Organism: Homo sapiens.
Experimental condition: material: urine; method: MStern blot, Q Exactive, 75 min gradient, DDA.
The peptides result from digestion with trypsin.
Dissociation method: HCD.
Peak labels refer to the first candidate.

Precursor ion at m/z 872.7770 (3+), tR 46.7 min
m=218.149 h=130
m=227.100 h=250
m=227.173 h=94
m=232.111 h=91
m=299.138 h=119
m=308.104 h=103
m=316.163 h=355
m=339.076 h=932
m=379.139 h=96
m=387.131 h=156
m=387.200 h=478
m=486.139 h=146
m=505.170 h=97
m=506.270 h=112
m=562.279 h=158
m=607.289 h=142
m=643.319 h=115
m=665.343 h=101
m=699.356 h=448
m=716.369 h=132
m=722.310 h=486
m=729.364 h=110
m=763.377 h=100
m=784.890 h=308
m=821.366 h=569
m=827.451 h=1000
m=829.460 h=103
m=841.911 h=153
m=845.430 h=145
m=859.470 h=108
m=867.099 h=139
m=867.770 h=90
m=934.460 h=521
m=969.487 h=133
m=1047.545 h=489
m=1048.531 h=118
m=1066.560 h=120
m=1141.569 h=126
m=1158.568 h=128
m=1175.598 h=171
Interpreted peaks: 218.149 (y2 +AK) | 562.279 (y5 +SQE) | 722.310 (y6 +C[Carbamidomethyl]) | 934.460 (y8 +LV) | 1047.545 (y9 +L) | 1175.598 (y10 +Q) | 699.356 (b6) | 827.451 (b7 +K) | 607.289 (b10 2+ +PEC[Carbamidomethyl]) | 784.890 (b13 2+ +VQQ) | 1158.568 (y10-NH3) | 227.100 (internal-PE) | 227.173 (internal-LL) | 387.131 (internal-PEC[Carbamidomethyl]) | 505.170 (internal-C[Carbamidomethyl]SQE)
Assignment: RPAC[Carbamidomethyl]TLKPEC[Carbamidomethyl]VQQLLVC[Carbamidomethyl]SQEAK via the M+1 peak
Confidence: very likely, 90%
Modified residues: carbamidomethylation on C4, carbamidomethylation on C10 and carbamidomethylation on C17 | Bonds covered: 9 of 21 | Protein match: Cytidine deaminase (CDA, P32320) | Species: Homo sapiens | Measured neutral mass: 2615.309 Da (M+1 peak)